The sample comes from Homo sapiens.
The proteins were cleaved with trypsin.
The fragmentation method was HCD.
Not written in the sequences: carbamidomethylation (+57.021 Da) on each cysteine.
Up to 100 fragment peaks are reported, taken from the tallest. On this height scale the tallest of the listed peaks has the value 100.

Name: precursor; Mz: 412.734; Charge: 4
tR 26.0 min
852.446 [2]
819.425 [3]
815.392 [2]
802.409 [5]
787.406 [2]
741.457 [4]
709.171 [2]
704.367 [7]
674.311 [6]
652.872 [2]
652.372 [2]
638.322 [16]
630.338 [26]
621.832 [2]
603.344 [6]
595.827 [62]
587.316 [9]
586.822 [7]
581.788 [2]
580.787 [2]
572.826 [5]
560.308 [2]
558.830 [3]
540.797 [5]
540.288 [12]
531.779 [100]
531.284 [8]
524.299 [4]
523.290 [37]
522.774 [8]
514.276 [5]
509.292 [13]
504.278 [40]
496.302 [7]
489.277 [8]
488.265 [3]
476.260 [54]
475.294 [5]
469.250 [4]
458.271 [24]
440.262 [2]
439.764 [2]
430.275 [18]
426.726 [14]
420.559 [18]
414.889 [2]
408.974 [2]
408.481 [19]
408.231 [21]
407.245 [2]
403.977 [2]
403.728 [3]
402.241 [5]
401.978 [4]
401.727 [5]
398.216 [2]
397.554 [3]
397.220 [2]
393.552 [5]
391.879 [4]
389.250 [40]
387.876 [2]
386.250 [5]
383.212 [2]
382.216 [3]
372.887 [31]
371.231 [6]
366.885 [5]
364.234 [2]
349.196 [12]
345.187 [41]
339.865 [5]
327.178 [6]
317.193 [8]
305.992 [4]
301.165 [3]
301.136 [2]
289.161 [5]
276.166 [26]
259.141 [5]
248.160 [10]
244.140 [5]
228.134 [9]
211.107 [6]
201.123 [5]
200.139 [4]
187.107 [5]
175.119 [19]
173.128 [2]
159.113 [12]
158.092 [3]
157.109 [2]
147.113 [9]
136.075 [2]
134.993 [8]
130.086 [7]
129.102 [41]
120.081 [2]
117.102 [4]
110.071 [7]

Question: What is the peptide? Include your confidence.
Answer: RSTLKSRSEVDLTR 0.99

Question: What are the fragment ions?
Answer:
* 175.12 = y1+
* 276.17 = y2+
* 389.25 = y3+
* 504.28 = y4+
* 603.34 = y5+
* 819.43 = y7+
* 488.27 = y8++
* 531.78 = y9++
* 595.83 = y10++
* 397.55 = y10+++
* 652.37 = y11++
* 244.14 = b2+
* 345.19 = b3+
* 458.27 = b4+
* 523.29 = b9++
* 349.20 = b9+++
* 572.83 = b10++
* 382.22 = b10+++
* 630.34 = b11++
* 420.56 = b11+++
* 157.11 = y1-H2O+
* 158.09 = y1-NH3+
* 259.14 = y2-NH3+
* 522.77 = y9-H2O++
* 586.82 = y10-H2O++
* 587.32 = y10-NH3++
* 327.18 = b3-H2O+
* 440.26 = b4-H2O+
* 317.19 = a3+
* 430.28 = a4+
* 408.23 = precursor-H2O++++
* 408.48 = precursor-H2O++++ isotope
* 652.87 = y11++ isotope